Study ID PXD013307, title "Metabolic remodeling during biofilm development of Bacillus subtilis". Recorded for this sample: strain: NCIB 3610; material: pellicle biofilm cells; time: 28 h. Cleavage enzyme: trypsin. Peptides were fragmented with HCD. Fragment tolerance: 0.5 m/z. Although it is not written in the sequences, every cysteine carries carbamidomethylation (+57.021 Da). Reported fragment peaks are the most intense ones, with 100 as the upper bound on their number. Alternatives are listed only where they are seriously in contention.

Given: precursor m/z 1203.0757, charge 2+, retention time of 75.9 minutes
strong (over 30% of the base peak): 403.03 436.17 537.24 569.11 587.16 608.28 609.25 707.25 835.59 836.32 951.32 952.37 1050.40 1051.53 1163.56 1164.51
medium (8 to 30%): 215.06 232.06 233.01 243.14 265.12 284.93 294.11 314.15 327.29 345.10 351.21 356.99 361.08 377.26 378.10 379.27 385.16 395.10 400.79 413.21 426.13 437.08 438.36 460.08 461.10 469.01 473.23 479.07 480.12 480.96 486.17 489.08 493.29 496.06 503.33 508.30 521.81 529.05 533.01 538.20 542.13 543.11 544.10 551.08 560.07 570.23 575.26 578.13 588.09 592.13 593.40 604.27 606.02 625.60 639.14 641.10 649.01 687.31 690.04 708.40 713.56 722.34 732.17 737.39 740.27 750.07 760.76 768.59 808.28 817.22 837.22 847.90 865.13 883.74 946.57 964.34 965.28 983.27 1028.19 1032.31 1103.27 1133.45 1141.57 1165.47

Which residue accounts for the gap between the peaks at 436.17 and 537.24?
The spacing of 101.07 matches threonine (T), whose residue mass is 101.05.

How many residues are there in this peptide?
The peptide has 21 residues.

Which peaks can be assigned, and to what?
| m/z | ion |
|---|---|
| 232.06 | y2 +GR |
| 436.17 | y4 +GF |
| 537.24 | y5 +T |
| 608.28 | y6 +A |
| 707.25 | y7 +V |
| 836.32 | y8 +E |
| 951.32 | y9 +D |
| 1050.40 | y10 +V |
| 1163.56 | y11 +I |
| 243.14 | b2 +EL |
| 403.03 | b3 +C |
| 361.08 | y3-H2O |
| 385.16 | b3-H2O |
| 486.17 | b4-H2O |
| 587.16 | b5-H2O |
| 964.34 | b8-H2O |
| 740.27 | a6 |
| 215.06 | a2 or y2-NH3 |
| 437.08 | y4 isotope |
| 609.25 | y6 isotope |
| 708.40 | y7 isotope |
| 837.22 | y8 isotope |
| 952.37 | y9 isotope |

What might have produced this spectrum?
ELCTTYDVLM[Oxidation]IVDEVATGFGR
ID confidence: firm
Alternative assignments: -

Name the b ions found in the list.
b2 and b3.